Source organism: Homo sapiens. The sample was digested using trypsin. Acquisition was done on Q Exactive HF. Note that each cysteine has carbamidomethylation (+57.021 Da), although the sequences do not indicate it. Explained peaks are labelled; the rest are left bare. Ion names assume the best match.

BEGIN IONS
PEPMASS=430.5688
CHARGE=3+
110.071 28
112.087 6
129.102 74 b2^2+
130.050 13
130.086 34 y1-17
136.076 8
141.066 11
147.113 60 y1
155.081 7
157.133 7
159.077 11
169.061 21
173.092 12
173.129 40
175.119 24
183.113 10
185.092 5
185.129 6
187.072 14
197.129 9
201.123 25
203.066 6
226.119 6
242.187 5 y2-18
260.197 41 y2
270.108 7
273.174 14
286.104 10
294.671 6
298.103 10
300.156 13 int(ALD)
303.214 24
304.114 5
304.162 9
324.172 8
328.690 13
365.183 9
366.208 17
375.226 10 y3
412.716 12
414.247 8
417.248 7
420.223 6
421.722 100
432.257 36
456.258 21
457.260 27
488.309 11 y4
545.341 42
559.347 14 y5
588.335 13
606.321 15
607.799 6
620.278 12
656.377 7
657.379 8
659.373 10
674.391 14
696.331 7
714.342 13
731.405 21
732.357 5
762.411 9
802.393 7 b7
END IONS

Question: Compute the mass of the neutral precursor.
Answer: In daltons, 1288.685, from (m/z − 1.00728) × 3.

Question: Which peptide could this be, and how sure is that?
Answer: KKEESEALDIK
How sure: 0.99
Runners-up: nothing close